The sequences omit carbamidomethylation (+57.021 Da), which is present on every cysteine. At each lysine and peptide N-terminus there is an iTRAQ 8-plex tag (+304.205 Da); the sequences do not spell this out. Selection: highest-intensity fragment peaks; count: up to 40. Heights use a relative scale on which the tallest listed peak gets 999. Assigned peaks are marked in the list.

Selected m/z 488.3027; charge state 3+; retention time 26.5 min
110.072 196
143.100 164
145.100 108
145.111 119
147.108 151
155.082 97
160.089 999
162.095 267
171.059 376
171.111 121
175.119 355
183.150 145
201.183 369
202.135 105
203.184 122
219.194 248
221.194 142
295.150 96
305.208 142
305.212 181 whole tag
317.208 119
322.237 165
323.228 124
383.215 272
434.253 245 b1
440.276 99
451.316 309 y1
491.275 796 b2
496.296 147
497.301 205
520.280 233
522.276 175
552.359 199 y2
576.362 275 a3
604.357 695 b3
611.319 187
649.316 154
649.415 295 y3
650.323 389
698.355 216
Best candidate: EGIPLPTK [0.99]
Mods: only the fixed ones
Monoisotopic mass: 1461.9016 Da
Error: -10.5 ppm
Explained intensity: 31%
Cleavages seen: 6 of 7
From protein: Large ribosomal subunit protein uL11m (Mrpl11, Q9CQF0)
Protein positions: 62-69
Organism: Mus musculus

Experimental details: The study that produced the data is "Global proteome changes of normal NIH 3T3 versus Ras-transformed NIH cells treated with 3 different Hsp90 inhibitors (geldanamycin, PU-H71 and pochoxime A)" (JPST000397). Sample source (organism): Mus musculus. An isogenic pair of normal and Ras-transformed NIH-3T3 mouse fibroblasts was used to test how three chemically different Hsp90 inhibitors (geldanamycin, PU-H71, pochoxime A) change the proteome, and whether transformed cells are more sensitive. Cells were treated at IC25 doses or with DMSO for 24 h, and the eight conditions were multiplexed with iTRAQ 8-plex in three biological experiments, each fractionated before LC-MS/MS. Sample details: material: cultured fibroblast cells; time: 24 h treatment; medium: DMEM with 10% fetal bovine serum; mixed in run: normal NIH-3T3 and Ras-transformed NIH-3T3 cells treated with vehicle (DMSO), geldanamycin, PU-H71 or pochoxime A. Enzyme used for proteolysis: trypsin. What were the spectra measured on? TripleTOF 5600.